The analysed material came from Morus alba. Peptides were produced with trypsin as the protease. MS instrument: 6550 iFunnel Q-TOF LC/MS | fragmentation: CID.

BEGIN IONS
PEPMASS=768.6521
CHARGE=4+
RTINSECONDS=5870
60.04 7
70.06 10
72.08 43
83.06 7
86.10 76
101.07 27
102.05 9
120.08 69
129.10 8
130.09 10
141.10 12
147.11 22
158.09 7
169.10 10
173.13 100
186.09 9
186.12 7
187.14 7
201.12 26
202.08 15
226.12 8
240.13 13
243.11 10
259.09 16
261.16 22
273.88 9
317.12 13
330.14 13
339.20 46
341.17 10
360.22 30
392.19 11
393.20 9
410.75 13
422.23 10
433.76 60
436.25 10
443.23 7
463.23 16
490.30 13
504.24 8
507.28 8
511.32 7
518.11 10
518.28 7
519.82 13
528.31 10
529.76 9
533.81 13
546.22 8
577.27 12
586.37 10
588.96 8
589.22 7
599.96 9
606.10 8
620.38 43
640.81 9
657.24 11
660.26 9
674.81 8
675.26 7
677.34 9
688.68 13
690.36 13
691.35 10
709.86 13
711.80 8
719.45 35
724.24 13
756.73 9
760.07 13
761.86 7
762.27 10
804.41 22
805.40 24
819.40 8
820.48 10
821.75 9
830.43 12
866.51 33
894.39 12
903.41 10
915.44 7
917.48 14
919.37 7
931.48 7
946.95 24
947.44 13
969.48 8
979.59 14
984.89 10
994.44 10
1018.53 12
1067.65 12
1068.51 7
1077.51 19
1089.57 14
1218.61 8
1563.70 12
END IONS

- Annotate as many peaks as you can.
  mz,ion
70.06,P immonium
72.08,V immonium
86.10,L/I immonium
120.08,F immonium
130.09,y1-NH3
147.11,y1
173.13,a2
201.12,b2
202.08,internal-SGG
240.13,internal-PAA
243.11,internal-GGQ
261.16,y2
330.14,internal-SGGQ
339.20,internal-VPAA
360.22,internal-IVF
392.19,y3
436.25,internal-PAAVP
463.23,y4
528.31,internal-PAIVF
577.27,y5
690.36,y6
804.41,y7
820.48,b9
894.39,y17-H2O(2+)
903.41,y17(2+)
917.48,y8
946.95,y18(2+)
1018.53,y9
1068.51,y20-NH3(2+)
1089.57,y10
1218.61,y11
1563.70,y14

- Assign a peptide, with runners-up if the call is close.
  1. TVPAAVPAIVFLSGGQSEEEATLNLNAMNK - almost certain

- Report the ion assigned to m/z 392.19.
  The ion observed at m/z 392.19 is y3. It represents the last 3 residues (MNK), charge 1+.